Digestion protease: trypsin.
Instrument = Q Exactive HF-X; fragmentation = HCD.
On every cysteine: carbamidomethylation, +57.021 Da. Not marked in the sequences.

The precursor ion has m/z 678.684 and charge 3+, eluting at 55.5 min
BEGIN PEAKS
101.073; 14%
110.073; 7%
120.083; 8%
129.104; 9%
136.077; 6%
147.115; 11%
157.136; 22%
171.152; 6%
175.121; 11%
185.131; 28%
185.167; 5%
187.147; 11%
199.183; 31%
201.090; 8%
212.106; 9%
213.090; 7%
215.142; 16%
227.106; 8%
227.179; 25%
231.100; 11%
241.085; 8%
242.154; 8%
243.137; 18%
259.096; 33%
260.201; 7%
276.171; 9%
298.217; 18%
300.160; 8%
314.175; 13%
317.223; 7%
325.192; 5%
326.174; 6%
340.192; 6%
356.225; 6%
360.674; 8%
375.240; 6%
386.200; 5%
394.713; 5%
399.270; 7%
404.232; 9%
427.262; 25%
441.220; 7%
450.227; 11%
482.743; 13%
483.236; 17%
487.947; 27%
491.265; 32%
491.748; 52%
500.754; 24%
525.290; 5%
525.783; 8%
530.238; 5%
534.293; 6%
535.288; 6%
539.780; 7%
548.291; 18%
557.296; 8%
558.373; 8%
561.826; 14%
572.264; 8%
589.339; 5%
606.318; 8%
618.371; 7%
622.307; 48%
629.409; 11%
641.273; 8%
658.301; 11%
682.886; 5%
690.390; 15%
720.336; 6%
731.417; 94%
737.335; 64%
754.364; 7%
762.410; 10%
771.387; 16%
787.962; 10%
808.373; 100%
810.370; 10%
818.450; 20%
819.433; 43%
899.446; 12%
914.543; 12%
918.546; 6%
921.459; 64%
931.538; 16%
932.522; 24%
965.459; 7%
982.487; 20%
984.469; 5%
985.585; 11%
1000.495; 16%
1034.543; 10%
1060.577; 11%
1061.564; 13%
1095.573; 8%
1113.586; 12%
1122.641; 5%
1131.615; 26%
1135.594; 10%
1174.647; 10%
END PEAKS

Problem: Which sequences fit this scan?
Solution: QTHYQLQTLLADMSQTR
Certainty: 0.99

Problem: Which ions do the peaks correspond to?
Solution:
| m/z | ion |
|---|---|
| 101.073 | a1+ |
| 110.073 | imm. H |
| 136.077 | imm. Y |
| 157.136 | internal LA-CO |
| 175.121 | y1+ |
| 185.131 | internal LA |
| 187.147 | internal TL-CO |
| 199.183 | internal LL-CO |
| 212.106 | b2-H2O+ |
| 213.090 | b2-NH3+ |
| 215.142 | internal TL |
| 227.179 | internal LL |
| 242.154 | internal QL |
| 276.171 | y2+ |
| 298.217 | internal LLA |
| 300.160 | internal LAD |
| 386.200 | b6++ |
| 404.232 | y3+ |
| 441.220 | b7-H2O++ |
| 450.227 | b7++ |
| 491.265 | y4+ |
| 491.748 | b8-H2O++ |
| 500.754 | b8++ |
| 530.238 | b4+ |
| 548.291 | b9-H2O++ |
| 557.296 | b9++ |
| 622.307 | y5+ |
| 641.273 | b5-NH3+ |
| 658.301 | b5+ |
| 737.335 | y6+ |
| 754.364 | b6-NH3+ |
| 771.387 | b6+ |
| 808.373 | y7+ |
| 899.446 | b7+ |
| 921.459 | y8+ |
| 982.487 | b8-H2O+ |
| 1000.495 | b8+ |
| 1034.543 | y9+ |
| 1095.573 | b9-H2O+ |
| 1113.586 | b9+ |
| 1135.594 | y10+ |

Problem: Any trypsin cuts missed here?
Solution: No.

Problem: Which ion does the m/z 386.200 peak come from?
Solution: The ion at m/z 386.200 is b6++, corresponding to the first 6 residues (QTHYQL), charge 2+.